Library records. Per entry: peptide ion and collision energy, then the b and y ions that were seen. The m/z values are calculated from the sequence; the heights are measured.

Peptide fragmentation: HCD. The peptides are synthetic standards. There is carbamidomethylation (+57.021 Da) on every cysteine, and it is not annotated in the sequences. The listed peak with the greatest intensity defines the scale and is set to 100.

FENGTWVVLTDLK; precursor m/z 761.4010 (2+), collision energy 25
147.113 10 y1
260.197 23 y2
277.118 81 b2
375.224 18 y3
391.161 18 b3
448.183 10 b4
476.271 37 y4
537.813 3 y9²⁺
549.230 12 b5
589.356 52 y5
623.346 10 y11²⁺
687.867 7 y12²⁺
688.424 65 y6
735.310 6 b6
787.492 66 y7
834.378 8 b7
933.446 7 b8
973.572 97 y8
1046.531 5 b9
1074.619 30 y9
1131.641 43 y10
1147.578 1 b10
1245.684 100 y11
1262.605 5 b11
1374.726 7 y12

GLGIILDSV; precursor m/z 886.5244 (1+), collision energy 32
118.086 1 y1
171.113 9 b2
205.118 9 y2
228.134 34 b3
320.145 6 y3
341.218 100 b4
433.229 4 y4
454.302 44 b5
546.313 7 y5
567.386 7 b6
682.413 3 b7
769.445 1 b8

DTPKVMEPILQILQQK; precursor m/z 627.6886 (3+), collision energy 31
147.113 10 y1
217.082 23 b2
275.171 19 y2
401.194 6 b7²⁺
403.230 26 y3
435.774 8 y7²⁺
449.721 18 b8²⁺
506.263 7 b9²⁺
516.314 63 y4
540.842 8 y9²⁺
541.298 8 b5
562.805 5 b10²⁺
629.398 74 y5
672.339 7 b6
683.376 8 b12²⁺
757.457 65 y6
801.381 100 b7
832.992 6 y14²⁺
870.541 76 y7
898.434 9 b8
983.625 6 y8
1011.518 62 b9
1080.678 8 y9
1124.602 13 b10
1252.661 8 b11

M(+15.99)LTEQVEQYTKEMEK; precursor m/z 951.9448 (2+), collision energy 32
147.113 23 y1
261.127 100 b2
276.155 14 y2
362.174 26 b3
407.196 15 y3
491.217 15 b4
765.381 43 y6
821.885 29 y13²⁺
1056.503 20 y8
1185.546 65 y9
1284.614 59 y10